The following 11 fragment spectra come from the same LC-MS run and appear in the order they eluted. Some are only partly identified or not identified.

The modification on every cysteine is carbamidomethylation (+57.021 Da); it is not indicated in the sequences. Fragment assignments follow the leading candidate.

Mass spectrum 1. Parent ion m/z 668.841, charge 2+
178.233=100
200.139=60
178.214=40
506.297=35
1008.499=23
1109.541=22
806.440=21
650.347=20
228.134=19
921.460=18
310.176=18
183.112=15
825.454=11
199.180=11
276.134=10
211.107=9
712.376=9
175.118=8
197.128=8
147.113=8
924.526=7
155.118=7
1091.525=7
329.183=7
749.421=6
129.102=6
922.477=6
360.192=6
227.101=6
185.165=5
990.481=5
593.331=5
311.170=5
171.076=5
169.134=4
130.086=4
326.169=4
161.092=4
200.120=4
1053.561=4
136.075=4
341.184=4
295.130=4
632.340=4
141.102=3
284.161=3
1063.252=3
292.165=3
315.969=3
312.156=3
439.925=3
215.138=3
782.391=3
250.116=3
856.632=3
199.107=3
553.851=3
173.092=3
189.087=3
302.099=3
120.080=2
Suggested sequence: no confident match

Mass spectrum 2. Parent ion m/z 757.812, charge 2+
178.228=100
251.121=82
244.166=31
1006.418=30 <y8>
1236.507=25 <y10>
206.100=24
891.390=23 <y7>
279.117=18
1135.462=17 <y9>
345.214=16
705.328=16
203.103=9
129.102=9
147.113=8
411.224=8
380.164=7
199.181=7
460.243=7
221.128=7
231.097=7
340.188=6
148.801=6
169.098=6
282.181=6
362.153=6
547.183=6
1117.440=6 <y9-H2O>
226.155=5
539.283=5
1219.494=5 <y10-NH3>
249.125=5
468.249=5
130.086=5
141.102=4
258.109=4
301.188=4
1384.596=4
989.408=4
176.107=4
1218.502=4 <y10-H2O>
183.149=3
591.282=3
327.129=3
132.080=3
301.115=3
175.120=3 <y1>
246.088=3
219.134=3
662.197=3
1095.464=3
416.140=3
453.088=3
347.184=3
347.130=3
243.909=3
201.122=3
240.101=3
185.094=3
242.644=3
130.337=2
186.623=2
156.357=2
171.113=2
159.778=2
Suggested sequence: YDTEDMPEEVMR
Match confidence: moderate, 80%
Could also be: none

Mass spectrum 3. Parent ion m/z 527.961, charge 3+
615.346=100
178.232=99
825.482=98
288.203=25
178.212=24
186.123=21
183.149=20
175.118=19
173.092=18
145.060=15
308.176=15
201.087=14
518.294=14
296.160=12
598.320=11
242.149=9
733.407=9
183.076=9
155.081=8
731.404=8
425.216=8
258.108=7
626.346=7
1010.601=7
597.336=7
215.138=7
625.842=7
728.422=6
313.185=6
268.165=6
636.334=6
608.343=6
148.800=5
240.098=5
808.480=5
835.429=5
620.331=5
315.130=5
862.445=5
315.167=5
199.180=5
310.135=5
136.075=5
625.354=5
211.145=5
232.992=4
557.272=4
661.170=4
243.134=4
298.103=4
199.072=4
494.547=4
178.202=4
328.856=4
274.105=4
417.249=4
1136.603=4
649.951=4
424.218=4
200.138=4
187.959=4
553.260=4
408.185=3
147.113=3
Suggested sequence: none found
A peptide near this m/z would explain some peaks: EALQEGKPIPTELR/3 at m/z 527.63, with 175.118: y1 | 201.087: b2 | 288.203: y2 | 417.249: y3 | 518.294: y4 | 615.346: y5 | 825.482: y7 | 1010.601: y9

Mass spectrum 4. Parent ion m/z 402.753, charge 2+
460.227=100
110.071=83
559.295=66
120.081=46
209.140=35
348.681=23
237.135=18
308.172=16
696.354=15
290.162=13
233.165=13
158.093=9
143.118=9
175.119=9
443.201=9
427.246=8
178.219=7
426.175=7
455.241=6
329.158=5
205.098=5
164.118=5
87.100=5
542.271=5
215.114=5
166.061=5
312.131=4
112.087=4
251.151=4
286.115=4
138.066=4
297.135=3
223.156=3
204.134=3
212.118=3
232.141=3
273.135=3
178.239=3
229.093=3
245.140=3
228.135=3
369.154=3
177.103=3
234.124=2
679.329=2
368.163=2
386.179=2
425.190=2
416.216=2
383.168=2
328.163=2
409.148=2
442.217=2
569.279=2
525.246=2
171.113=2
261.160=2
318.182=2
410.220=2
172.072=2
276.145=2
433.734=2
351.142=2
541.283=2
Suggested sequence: none found

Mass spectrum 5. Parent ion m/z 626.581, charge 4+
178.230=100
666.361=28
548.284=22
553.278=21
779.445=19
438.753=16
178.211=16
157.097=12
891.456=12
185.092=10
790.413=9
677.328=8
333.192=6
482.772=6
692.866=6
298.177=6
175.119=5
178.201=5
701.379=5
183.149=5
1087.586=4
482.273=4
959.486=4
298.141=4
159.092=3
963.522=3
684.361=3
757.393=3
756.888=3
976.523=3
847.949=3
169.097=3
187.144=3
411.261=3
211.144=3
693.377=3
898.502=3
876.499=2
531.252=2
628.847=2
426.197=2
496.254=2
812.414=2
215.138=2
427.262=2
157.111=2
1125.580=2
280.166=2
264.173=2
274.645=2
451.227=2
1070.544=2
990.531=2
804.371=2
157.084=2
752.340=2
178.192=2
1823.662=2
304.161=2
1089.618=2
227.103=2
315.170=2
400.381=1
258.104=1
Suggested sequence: no reliable match

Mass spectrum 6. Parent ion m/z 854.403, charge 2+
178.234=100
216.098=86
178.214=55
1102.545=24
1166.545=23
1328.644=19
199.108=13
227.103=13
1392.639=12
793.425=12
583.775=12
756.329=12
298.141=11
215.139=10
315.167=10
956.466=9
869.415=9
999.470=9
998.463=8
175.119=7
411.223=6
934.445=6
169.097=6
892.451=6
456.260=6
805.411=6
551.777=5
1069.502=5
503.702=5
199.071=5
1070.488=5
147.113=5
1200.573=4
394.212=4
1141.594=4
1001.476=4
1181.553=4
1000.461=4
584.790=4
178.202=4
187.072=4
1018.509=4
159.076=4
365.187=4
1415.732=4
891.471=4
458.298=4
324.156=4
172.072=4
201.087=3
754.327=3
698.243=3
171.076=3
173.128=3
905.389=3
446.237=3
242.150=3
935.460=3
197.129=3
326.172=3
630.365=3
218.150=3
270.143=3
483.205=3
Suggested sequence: no confident match

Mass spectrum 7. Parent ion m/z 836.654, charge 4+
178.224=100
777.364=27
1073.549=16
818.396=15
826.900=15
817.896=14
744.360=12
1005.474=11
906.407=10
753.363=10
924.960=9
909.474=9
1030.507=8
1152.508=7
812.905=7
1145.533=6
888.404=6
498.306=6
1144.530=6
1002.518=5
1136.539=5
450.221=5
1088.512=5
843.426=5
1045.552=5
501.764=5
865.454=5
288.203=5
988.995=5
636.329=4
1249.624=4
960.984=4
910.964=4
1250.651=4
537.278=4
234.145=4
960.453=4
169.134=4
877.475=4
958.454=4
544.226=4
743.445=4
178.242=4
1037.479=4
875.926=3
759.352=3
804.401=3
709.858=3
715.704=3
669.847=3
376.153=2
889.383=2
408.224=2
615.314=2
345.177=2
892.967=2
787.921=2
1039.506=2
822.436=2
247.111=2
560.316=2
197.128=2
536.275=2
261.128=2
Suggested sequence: no reliable match

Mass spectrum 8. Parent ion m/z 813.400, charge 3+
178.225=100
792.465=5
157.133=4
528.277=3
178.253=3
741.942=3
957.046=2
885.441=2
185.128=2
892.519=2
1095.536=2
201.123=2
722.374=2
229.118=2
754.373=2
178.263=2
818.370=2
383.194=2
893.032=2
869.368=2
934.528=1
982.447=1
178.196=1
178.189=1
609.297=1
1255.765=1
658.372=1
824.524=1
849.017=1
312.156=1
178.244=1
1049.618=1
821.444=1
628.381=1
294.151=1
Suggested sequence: not identified
A peptide near this m/z would explain some peaks: VEESGEHTILGTGELYLDSIM[Oxidation]K/3 at m/z 813.06, with 229.118: b2 | 294.151: y2 | 722.374: y6 | 869.368: b8 | 885.441: y7 | 982.447: b9 | 1095.536: b10

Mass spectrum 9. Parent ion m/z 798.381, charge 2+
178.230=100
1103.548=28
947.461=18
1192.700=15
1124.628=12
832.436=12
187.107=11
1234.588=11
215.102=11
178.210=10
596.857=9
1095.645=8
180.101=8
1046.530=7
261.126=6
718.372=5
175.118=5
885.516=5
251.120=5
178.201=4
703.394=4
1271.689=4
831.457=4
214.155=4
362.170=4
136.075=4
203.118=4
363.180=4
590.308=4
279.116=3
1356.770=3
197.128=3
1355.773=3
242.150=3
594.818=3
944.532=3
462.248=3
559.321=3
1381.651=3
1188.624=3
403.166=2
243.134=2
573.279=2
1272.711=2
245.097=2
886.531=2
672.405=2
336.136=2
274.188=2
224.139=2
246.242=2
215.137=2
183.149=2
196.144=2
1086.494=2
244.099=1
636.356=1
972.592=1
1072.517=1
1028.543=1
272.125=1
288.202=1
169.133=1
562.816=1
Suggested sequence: unknown
A peptide near this m/z would explain some peaks: QIYPPINVLPSLSR/2 at m/z 798.96, with 175.118: y1 | 242.150: b2 | 559.321: y5 | 672.405: y6 | 885.516: y8 | 1095.645: y10 | 1192.700: y11 | 1355.773: y12

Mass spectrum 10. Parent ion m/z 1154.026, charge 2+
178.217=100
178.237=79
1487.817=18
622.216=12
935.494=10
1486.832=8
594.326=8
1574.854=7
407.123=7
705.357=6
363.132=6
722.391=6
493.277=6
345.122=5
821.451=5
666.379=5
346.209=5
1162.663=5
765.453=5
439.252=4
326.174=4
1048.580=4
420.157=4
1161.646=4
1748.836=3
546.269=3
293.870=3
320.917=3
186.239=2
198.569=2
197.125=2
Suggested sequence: no peptide assigned

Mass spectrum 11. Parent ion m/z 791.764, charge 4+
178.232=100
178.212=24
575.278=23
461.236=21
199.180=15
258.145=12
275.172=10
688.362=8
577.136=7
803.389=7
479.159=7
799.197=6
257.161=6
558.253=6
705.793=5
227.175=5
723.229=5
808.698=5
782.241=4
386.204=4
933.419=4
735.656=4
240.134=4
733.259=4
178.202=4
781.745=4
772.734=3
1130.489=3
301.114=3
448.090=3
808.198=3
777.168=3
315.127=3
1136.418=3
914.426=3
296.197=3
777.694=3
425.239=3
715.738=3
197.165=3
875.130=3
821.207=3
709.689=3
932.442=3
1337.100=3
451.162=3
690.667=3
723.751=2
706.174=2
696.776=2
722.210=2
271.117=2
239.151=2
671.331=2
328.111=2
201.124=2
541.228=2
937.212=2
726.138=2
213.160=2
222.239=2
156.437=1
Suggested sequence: no confident match

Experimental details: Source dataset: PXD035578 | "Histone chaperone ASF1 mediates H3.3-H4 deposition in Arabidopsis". Species of origin: Arabidopsis thaliana. The study asks whether the Arabidopsis histone chaperone ASF1 works with the HIRA (H3.3) or CAF-1 (H3.1) deposition pathway. Immunoprecipitation-mass spectrometry of tagged ASF1A and ASF1B from inflorescences identified interacting proteins, alongside genetic, chromatin and transcriptomic analyses of asf1 mutants. Conditions of this sample: strain: Col-0; method: IP-MS, 140 min gradient, Orbitrap. Digestion was done with trypsin. Fragmentation was done with HCD.